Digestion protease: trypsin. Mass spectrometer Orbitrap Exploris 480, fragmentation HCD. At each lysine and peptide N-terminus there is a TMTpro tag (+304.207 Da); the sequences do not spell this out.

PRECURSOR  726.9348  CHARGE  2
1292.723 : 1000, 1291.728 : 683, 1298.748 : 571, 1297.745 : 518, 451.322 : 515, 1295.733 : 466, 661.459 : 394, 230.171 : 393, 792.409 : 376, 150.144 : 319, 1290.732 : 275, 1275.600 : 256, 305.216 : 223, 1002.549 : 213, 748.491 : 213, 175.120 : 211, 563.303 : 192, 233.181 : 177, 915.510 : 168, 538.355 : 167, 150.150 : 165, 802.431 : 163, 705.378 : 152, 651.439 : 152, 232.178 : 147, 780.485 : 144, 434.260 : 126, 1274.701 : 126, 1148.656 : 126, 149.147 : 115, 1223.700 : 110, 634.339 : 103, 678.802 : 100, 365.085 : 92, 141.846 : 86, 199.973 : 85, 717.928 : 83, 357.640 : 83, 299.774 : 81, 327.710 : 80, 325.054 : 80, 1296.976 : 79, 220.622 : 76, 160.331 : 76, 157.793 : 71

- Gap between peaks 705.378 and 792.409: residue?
  Observed 87.031, residue mass 87.032, matched to serine (S).

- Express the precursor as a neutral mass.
  A neutral mass of 1451.855 Da follows from (m/z − 1.00728) × 2.

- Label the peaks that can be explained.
  451.322: y1+
661.459: y3+
792.409: b5+
305.216: whole tag
1002.549: b7+
748.491: y4+
563.303: b2+
705.378: b4+
434.260: b1+
634.339: b3+
717.928: prec-H2O++

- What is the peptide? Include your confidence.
  EEAASPLK
Match probability: 0.99
Other candidates: nothing close

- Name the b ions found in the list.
  b1, b2, b3, b4, b5 and b7.

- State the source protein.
  Arginine-glutamic acid dipeptide repeats protein (Rere, Q80TZ9), residues 638 to 645.